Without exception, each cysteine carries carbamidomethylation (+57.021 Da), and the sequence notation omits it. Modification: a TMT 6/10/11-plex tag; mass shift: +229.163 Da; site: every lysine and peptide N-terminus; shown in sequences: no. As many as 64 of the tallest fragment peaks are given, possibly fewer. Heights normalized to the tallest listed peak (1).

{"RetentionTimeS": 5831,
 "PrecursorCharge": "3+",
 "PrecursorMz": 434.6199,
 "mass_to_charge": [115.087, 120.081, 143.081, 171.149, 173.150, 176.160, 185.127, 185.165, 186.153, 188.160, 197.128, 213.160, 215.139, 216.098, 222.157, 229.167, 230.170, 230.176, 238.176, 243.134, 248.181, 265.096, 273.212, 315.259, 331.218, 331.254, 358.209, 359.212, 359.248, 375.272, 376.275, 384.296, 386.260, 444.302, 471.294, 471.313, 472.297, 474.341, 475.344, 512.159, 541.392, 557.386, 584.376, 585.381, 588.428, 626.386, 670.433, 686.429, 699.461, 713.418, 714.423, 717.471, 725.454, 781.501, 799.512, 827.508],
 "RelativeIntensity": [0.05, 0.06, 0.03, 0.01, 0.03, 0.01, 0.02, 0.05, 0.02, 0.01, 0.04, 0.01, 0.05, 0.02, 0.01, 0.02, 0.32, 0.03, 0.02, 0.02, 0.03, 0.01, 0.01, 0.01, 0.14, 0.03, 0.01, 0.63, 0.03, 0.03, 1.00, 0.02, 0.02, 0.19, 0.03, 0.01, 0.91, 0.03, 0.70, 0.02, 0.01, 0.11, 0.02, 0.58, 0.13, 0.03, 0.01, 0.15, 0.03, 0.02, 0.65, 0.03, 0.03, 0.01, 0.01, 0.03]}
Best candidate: ELLEIVK (0.99)
Mods: only the fixed ones
Calculated mass: 1300.8372 Da
Intensity explained: 88%
Bonds covered: 6 of 6
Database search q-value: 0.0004
From protein: S-adenosylmethionine synthase isoform type-2 (MAT2A, P31153)
Protein positions: 344-350
Organism: Homo sapiens
Observed mass: 1300.838 Da
Order not fixed by the main ion series: none
Interpreted peaks:
m/z 185.165: internal IV-CO
m/z 213.160: internal IV
m/z 215.139: internal LE-CO
m/z 230.170: intact tag
m/z 238.176: y2^2
m/z 243.134: internal LE
m/z 331.218: a1
m/z 359.212: b1
m/z 359.248: y1-NH3
m/z 376.275: y1
m/z 444.302: a2
m/z 472.297: b2
m/z 475.344: y2
m/z 557.386: a3
m/z 585.381: b3
m/z 588.428: y3
m/z 686.429: a4
m/z 699.461: y4-H2O
m/z 714.423: b4
m/z 717.471: y4
m/z 799.512: a5
m/z 827.508: b5

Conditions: Material from Homo sapiens was analysed. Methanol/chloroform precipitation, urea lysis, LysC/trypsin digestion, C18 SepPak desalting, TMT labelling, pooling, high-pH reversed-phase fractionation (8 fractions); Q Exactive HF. Experimental condition: run type: fraction series; material: cells; fraction: 4. The protein sample was treated with trypsin for digestion. Fragmentation by HCD; spectra measured on Q Exactive HF.